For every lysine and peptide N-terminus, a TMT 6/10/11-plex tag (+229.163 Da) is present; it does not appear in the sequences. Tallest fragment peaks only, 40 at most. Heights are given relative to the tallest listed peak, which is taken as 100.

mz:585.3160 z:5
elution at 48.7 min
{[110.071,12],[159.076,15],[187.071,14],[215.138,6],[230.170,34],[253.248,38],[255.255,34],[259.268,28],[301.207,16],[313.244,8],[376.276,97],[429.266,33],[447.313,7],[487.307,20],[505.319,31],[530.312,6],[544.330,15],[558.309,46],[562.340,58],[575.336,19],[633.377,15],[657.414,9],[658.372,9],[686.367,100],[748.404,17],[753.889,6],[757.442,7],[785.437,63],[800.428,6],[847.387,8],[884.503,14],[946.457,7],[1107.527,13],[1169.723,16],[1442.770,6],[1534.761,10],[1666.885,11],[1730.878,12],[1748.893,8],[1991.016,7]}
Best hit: AQEQVVAGTM(+15.99)HHLTIEAIDAGEK
Match confidence: 0.99
Alternatives: none found
Modified residues: oxidation on M10
Chemical formula: C120[13C]8H210N32[15N]2O41S
Monoisotopic mass: 2921.5323 Da
Backbone bonds with an ion: 14 of 22
Measured neutral mass: 2921.544 Da
Residues the ladder does not order: A7-H12, L13-T14, I15-E16, A17-I18
Fragment assignments: 110.07: immonium H, 159.08: internal GT, 187.07: internal DA, 215.14: internal LT, 230.17: cleaved tag, 301.21: b1, 376.28: y1, 429.27: b2, 487.31: y2-H2O, 505.32: y2, 530.31: a3, 544.33: y3-H2O, 558.31: b3, 562.34: y3, 633.38: y4, 658.37: a4, 686.37: b4, 748.40: y5, 757.44: a5, 785.44: b5, 884.50: b6, 1534.76: b12, 1730.88: b14-H2O, 1748.89: b14, 1991.02: b16

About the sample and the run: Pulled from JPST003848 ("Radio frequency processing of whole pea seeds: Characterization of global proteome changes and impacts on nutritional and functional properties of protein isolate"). Taxonomy: Lathyrus oleraceus subsp. oleraceus. Yellow pea seeds were treated with radio frequency processing and the protein isolate was analysed by TMT-labelled global proteomics. Runs are fractions of two TMT plexes; the mixed conditions are labelled within each run. The sample: material: seed protein isolate. Proteolysis: trypsin. Tandem mass spectra were obtained on Q Exactive.